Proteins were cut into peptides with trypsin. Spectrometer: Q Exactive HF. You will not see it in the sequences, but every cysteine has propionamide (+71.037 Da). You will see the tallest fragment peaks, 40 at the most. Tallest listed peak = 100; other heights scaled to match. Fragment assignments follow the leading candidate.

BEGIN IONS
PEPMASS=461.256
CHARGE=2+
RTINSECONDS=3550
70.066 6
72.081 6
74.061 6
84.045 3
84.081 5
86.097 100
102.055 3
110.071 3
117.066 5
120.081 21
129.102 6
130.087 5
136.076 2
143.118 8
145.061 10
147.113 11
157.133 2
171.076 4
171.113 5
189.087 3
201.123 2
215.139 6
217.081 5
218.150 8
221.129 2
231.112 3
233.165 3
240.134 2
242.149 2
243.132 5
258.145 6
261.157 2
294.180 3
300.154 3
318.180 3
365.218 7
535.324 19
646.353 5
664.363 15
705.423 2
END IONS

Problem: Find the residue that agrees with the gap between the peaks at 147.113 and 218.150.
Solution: Gap: 71.037 | Match: alanine (A) | Residue mass: 71.037

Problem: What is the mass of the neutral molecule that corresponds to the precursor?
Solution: Computed: 920.497 Da. Method: (m/z − 1.00728) × 2.

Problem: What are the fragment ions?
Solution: 147.113 is y1+ +K; 218.150 is y2+ +A; 365.218 is y3+ +F; 535.324 is y5+ +GL; 664.363 is y6+ +E; 145.061 is b2+ +SG; 258.145 is b3+ +L; 129.102 is y1-H2O+; 130.087 is y1-NH3+; 201.123 is y2-NH3+; 646.353 is y6-H2O+; 240.134 is b3-H2O+; 117.066 is a2+; 143.118 is int GL-CO; 171.113 is int GL; 215.139 is int LE-CO; 243.132 is int LE; 300.154 is int GLE; 318.180 is int GLF; 84.045 is imm(E-H2O); 84.081 is imm(K-NH3); 86.097 is imm(L/I); 102.055 is imm(E); 120.081 is imm(F)

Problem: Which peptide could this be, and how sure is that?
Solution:
- SGLEGLFAK [almost certain, 99%]